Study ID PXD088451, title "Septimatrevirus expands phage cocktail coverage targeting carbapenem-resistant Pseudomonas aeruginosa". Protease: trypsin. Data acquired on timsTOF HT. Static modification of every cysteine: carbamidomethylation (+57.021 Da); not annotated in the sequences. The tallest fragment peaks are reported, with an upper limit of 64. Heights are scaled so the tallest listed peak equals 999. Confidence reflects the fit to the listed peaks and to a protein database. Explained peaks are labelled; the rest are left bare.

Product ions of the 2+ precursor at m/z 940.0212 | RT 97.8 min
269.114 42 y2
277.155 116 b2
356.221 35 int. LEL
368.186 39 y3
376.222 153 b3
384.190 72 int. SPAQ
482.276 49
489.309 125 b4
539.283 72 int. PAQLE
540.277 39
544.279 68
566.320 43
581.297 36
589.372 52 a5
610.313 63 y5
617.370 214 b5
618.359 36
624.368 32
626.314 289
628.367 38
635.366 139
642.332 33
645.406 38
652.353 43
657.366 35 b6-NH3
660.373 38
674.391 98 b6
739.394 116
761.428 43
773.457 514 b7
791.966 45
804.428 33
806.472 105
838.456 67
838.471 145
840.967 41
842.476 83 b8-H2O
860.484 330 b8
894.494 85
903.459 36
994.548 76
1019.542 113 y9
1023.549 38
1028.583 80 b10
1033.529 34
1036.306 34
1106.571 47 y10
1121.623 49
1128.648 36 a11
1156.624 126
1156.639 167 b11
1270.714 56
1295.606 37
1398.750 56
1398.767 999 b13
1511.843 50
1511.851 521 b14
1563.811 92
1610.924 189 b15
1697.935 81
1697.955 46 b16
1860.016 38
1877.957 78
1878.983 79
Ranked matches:
- YLVLQGVSPAQLELVSY, high
Modifications: none
Chemical formula: C88H139N19O26
Calculated monoisotopic mass: 1878.0139 Da
Cleavages seen: 14 of 16
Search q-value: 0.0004
Observed mass: 1878.028 Da
Specificity: one end was not made by the enzyme
Order not shown by the fragments: Y1-L2, P9-A10